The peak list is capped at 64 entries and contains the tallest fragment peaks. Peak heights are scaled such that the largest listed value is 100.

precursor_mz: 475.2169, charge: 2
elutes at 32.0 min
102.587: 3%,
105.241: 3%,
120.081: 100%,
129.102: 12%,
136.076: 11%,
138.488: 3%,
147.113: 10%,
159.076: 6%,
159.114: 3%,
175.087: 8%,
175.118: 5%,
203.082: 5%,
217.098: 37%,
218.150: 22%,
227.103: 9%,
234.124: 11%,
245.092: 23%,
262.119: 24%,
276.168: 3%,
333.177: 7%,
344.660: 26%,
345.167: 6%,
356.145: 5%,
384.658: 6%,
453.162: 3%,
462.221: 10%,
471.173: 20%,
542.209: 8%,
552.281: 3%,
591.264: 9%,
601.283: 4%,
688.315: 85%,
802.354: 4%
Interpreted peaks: 147.113 [y1+ +K], 218.150 [y2+ +A], 333.177 [y3+ +D], 462.221 [y4+ +E], 591.264 [y5+ +E], 688.315 [y6+ +P], 344.660 [y6++], 802.354 [y7+ +N], 262.119 [b2+ +FN], 129.102 [y1-H2O+], 245.092 [b2-NH3+], 234.124 [a2+], 227.103 [int PE], 356.145 [int PEE], 471.173 [int PEED], 542.209 [int PEEDA], 120.081 [imm F]
Call: FNPEEDAK
Estimated probability: 99%
Precursor mass error: +0.4 ppm
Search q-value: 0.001
Order taken from the database: none

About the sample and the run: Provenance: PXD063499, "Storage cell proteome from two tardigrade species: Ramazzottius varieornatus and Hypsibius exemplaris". The study covers Ramazzottius varieornatus and Hypsibius exemplaris. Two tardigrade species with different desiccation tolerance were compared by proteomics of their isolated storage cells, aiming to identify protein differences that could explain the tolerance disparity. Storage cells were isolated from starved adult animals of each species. Sample details: material: storage cells; treatment: starved 48 h. Proteins were proteolysed with trypsin. Run on Orbitrap Exploris 480, fragmented with HCD.